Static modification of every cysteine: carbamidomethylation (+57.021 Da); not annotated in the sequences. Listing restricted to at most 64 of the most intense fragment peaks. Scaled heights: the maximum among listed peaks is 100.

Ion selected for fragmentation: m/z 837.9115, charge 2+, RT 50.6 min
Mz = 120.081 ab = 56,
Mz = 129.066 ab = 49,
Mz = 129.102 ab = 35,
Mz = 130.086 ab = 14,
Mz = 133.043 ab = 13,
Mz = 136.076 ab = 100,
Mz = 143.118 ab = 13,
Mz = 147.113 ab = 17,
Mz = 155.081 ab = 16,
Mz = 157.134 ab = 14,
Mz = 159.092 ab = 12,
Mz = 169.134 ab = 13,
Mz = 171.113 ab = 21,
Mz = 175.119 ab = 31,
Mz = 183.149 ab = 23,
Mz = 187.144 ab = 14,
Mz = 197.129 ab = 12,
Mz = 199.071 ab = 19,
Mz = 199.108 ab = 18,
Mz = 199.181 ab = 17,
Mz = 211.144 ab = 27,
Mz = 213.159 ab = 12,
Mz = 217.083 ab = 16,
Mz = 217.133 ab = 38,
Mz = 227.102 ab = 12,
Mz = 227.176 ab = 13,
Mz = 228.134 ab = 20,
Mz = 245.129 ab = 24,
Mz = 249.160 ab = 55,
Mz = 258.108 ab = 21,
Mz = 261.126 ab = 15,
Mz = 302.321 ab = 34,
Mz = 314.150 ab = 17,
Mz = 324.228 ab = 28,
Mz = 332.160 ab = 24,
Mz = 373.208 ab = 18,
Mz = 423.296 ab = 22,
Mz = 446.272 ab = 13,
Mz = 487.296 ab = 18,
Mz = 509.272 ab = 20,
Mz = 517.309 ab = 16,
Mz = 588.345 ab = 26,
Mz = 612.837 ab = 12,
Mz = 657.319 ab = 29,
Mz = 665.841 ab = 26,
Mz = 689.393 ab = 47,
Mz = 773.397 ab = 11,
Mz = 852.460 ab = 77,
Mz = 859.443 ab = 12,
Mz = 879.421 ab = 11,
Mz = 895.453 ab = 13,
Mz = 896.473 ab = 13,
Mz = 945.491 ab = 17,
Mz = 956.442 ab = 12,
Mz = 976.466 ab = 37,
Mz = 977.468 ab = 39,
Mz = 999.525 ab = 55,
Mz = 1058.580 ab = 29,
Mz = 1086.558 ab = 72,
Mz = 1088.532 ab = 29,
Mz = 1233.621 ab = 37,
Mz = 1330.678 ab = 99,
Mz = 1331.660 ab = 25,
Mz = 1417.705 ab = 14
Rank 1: GAESPFSFYTAALASR, probability 0.99
Elemental formula: C76H111N19O24; Calculated mass: 1673.8049 Da; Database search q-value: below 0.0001
Matched peaks: 120.081 F immonium | 129.066 b2 | 136.076 Y immonium | 175.119 y1 | 199.071 int ES-H2O | 217.083 int ES | 217.133 int PF-CO | 245.129 int PF | 258.108 b3 | 314.150 int SPF-H2O | 332.160 int SPF | 446.272 y4 | 517.309 y5 | 588.345 y6 | 665.841 y12²⁺ | 689.393 y7 | 852.460 y8 | 999.525 y9 | 1086.558 y10 | 1233.621 y11 | 1330.678 y12 | 1417.705 y13

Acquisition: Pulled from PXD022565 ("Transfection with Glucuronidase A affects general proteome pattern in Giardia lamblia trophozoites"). Source species: Giardia duodenalis assemblage B. The protein sample was treated with trypsin for digestion. How were the spectra acquired? On Q Exactive HF, using HCD.